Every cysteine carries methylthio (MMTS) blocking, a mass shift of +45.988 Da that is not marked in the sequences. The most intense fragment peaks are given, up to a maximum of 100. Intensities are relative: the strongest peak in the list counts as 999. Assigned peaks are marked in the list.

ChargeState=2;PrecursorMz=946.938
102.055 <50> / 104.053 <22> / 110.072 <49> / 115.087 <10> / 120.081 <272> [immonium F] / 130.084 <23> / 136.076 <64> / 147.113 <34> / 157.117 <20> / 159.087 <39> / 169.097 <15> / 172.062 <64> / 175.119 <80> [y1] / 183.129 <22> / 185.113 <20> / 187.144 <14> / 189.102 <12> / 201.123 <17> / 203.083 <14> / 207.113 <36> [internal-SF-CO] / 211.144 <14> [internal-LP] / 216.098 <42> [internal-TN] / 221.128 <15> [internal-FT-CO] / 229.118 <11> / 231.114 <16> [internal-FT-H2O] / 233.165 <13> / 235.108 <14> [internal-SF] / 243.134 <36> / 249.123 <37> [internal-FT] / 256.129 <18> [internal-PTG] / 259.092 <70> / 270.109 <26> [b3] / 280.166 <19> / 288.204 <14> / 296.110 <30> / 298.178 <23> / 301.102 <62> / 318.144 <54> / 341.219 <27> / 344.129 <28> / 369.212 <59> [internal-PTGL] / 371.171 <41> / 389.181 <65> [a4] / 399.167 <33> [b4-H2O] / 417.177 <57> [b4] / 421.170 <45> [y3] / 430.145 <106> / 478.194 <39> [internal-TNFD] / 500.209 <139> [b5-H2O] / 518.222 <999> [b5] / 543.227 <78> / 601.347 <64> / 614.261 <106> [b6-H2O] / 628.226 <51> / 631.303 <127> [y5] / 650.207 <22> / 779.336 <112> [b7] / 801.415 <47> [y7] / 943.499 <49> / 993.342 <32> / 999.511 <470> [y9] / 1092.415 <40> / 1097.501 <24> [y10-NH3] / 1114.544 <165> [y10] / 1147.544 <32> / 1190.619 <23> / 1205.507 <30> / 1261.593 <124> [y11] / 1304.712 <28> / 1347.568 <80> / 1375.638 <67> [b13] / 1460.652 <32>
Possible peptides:
1. (pyro)-QASFTNFDPTGLLPPCR: 99%
Share of listed intensity explained: 67%; Bond coverage: 11 of 16; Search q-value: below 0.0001; Protein: Carbonic anhydrase 2 (CA2, P07630); Location: 172-188; Organism: Gallus gallus; Precursor neutral mass: 1891.861 Da; Order not fixed by the main ion series: Q1-S3, P9-T10, G11-L12, P15-C16

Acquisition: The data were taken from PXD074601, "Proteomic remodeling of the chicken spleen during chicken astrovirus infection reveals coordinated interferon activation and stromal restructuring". This sample is of Gallus gallus origin. The protease here was trypsin. The data come from Q Exactive.